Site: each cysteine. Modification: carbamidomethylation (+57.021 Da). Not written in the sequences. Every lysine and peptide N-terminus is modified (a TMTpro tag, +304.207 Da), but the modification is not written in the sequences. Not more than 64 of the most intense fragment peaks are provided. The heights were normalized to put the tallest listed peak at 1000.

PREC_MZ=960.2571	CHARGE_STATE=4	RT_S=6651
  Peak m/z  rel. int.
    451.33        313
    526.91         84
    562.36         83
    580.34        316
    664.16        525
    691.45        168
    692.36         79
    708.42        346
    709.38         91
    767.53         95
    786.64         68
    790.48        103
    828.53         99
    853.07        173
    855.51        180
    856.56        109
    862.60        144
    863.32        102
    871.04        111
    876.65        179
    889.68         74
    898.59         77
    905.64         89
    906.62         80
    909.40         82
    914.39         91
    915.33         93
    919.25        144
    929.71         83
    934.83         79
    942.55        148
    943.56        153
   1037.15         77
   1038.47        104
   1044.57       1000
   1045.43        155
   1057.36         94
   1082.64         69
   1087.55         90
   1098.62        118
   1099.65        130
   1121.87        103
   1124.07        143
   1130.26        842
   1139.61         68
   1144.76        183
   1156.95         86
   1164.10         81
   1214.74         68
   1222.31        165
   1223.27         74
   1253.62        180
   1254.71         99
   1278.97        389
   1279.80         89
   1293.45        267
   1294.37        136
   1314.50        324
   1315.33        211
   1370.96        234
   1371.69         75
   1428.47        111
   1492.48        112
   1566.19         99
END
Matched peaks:
y1	451.33
y2	580.34
y3	708.42
y4	855.51
y6	1098.62
y17²⁺	1144.76
y20²⁺	1293.45
y20³⁺	862.60
y22³⁺	929.71
b3	691.45
b4	790.48
b5	905.64
b6²⁺	526.91
b7	1139.61
b8	1253.62
b18²⁺	1156.95
b19²⁺	1222.31
b20²⁺	1278.97
b21²⁺	1314.50
b22²⁺	1370.96
b23²⁺	1428.47
b24²⁺	1492.48
y2-H2O	562.36
b3 M+1	692.36
y3 M+1	709.38
y4 M+1	856.56
b8 M+1	1254.71
Top candidate: CLIVDFSNPEAPLEIHTAMLALDQFQEK
Probability: 0.99
Chemical formula: C160[13C]14H275N37[15N]4O51S2; Mass error: +0.4 ppm; Bond coverage: 17 of 27; Protein: Ubiquitin-like modifier-activating enzyme 6 (UBA6, A0AVT1); Measured neutral mass: 3836.999 Da; Order not fixed by the main ion series: C1-I3, P9-A11, P12-A18

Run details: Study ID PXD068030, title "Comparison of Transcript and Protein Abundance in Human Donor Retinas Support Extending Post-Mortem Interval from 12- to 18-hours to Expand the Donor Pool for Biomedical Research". Taxon: Homo sapiens. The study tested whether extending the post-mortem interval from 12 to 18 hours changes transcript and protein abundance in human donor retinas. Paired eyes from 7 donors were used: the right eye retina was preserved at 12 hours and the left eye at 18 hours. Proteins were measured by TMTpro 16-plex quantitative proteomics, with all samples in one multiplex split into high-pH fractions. Experimental condition: material: retina (macular punch inferior to fovea); mixed in multiplex: post-mortem interval 12 h and 18 h, 7 donors; fraction: high pH fraction 31% acetonitrile. The sample was digested using trypsin. Acquired on Orbitrap Eclipse with CID. Fragment m/z values are accurate only to about 0.5.